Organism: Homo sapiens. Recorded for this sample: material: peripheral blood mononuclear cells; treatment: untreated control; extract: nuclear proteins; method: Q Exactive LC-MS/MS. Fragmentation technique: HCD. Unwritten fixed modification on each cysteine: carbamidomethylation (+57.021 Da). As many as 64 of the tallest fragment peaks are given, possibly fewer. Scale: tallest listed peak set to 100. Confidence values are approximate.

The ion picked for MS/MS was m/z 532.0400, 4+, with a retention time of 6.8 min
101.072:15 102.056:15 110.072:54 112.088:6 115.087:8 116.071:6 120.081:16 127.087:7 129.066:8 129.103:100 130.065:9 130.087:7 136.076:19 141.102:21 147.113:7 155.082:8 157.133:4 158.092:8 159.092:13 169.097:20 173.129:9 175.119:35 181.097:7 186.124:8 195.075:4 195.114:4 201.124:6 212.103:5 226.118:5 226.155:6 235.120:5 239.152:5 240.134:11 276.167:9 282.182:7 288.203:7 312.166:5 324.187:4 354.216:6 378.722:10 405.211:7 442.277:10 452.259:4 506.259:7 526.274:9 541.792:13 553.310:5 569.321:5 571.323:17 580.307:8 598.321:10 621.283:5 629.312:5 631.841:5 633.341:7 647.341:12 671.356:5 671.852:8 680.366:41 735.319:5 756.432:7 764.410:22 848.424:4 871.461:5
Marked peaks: 101.07 is Imm-Q, 102.06 is Imm-E, 110.07 is Imm-H, 112.09 is Imm-R-NH3, 141.10 is a2+, 158.09 is y1-NH3+, 169.10 is b2+, 175.12 is y1+, 240.13 is internal-APA, 282.18 is b3+, 288.20 is y2+, 569.32 is y5+, 580.31 is b6-H2O+, 598.32 is b6+, 631.84 is y11++, 671.36 is y12-H2O++, 671.85 is y12-NH3++, 680.37 is y12++, 764.41 is y14++
Match: PALSTQPAPASREHLGSHIR
Chance of being right: 90%
Modifications: none | Molecular formula: C91H149N31O28 | Calculated monoisotopic mass: 2124.1188 Da | Precursor mass error: +5.7 ppm | Share of listed intensity explained: 41% | From protein: Pro-interleukin-16 (IL16, Q14005) | Position in protein: 812-831 | Protein's organism: Homo sapiens | Precursor neutral mass: 2124.131 Da | Residues whose order the peaks leave open: P1-A2, S4-Q6, P7-A8, A10-L15, G16-H18